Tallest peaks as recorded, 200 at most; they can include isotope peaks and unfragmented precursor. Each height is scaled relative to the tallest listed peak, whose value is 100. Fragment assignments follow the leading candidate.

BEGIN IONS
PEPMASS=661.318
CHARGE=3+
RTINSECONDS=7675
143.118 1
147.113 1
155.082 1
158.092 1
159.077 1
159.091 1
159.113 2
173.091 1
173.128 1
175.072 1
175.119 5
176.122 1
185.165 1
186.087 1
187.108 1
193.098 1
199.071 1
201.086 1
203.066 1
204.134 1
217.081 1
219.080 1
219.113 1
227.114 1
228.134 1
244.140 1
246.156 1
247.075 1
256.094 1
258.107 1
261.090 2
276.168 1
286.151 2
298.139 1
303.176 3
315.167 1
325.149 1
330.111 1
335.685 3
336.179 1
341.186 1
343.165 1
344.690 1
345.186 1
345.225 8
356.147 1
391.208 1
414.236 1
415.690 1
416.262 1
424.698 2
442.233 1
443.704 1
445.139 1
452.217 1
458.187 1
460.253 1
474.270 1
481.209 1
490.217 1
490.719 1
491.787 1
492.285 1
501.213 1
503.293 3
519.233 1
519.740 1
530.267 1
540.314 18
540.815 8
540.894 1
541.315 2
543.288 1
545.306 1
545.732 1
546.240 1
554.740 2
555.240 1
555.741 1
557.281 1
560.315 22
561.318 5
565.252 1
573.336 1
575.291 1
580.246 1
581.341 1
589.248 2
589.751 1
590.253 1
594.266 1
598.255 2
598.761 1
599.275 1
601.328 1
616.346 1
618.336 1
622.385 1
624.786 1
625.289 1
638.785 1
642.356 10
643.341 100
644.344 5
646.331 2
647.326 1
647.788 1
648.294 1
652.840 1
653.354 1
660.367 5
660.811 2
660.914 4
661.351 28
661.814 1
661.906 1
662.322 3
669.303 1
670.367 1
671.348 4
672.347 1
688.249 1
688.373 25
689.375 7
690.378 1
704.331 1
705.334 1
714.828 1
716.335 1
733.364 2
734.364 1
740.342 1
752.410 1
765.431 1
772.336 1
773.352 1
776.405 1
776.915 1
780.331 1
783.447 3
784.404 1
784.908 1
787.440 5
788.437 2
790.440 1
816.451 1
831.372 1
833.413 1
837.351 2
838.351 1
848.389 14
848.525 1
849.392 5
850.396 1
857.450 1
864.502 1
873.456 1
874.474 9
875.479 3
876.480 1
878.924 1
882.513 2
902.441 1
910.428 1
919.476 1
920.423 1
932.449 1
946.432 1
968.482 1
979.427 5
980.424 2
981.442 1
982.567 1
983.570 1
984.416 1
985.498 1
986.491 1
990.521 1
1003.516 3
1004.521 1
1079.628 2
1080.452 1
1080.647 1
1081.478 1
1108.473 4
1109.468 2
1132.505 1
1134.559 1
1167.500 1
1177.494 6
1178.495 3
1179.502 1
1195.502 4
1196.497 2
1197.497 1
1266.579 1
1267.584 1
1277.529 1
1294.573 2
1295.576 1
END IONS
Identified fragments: {"158.092": "y(1)-NH3", "159.077": "internal SA", "159.113": "internal SV-CO", "175.072": "internal SD-CO", "175.119": "y(1)", "176.122": "y(1) isotope", "186.087": "internal QG", "187.108": "internal SV", "199.071": "internal ES-H2O", "203.066": "internal SD", "217.081": "internal ES", "219.080": "internal DM-CO", "227.114": "b(2)-NH3", "228.134": "internal VQ", "244.140": "b(2)", "247.075": "internal DM", "261.090": "internal ME", "286.151": "y(2)-NH3", "303.176": "y(2)", "315.167": "internal SVQ", "335.685": "y(6)-H2O(2+)", "336.179": "y(6)-NH3(2+)", "344.690": "y(6)(2+)", "391.208": "b(3)", "415.690": "b(8)-H2O(2+)", "416.262": "y(3)", "424.698": "b(8)(2+)", "458.187": "internal PSASD", "481.209": "b(9)-H2O(2+)", "490.217": "b(9)(2+)", "490.719": "b(9)(2+) isotope", "503.293": "y(4)", "543.288": "y(5)-NH3", "545.732": "b(10)-H2O(2+)", "554.740": "b(10)(2+)", "555.240": "b(10)(2+) isotope", "555.741": "b(10)(2+) 2nd isotope", "557.281": "b(5)-H2O", "560.315": "y(5)", "561.318": "y(5) isotope", "575.291": "b(5)", "589.248": "b(11)-H2O(2+)", "589.751": "b(11)-H2O(2+) isotope", "590.253": "b(11)-H2O(2+) 2nd isotope", "598.255": "b(11)(2+)", "598.761": "b(11)(2+) isotope", "618.336": "a(6)", "638.785": "b(12)-H2O(2+)", "646.331": "b(6)", "647.788": "b(12)(2+)", "648.294": "b(12)(2+) isotope", "670.367": "y(6)-H2O", "671.348": "y(6)-NH3", "672.347": "y(6)-NH3 isotope", "688.373": "y(6)", "689.375": "y(6) isotope", "690.378": "y(6) 2nd isotope", "704.331": "y(13)(2+)", "716.335": "b(7)-NH3", "733.364": "b(7)", "734.364": "b(7) isotope", "787.440": "y(7)", "788.437": "y(7) isotope", "848.389": "b(8)", "849.392": "b(8) isotope", "850.396": "b(8) 2nd isotope", "857.450": "y(8)-NH3", "874.474": "y(8)", "875.479": "y(8) isotope", "876.480": "y(8) 2nd isotope", "979.427": "b(9)", "980.424": "b(9) isotope", "985.498": "y(9)-H2O", "986.491": "y(9)-NH3", "1003.516": "y(9)", "1004.521": "y(9) isotope", "1108.473": "b(10)", "1109.468": "b(10) isotope", "1134.559": "y(10)", "1177.494": "b(11)-H2O", "1178.495": "b(11)-H2O isotope", "1179.502": "b(11)-H2O 2nd isotope", "1195.502": "b(11)", "1196.497": "b(11) isotope", "1197.497": "b(11) 2nd isotope", "1266.579": "a(12)", "1267.584": "a(12) isotope", "1294.573": "b(12)", "1295.576": "b(12) isotope"}
Assignment: SRFPSASDMESVQGSIQR - 99%
Modifications: none; Molecular formula: C81H132N26O30S; Theoretical neutral mass: 1980.9323 Da; Matched intensity: 45%; Backbone bonds with an ion: 15 of 17; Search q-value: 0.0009; Observed mass: 1980.932 Da; Cleavage: one end was not made by the enzyme; Residues the ladder does not order: S1-R2, P4-S5

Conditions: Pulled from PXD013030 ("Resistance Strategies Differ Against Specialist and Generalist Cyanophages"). Recorded for this sample: organism: Synechococcus; treatment: cyanophage infection. The protein sample was treated with trypsin for digestion. Mass spectrometer: Q Exactive. Fragmentation method: HCD.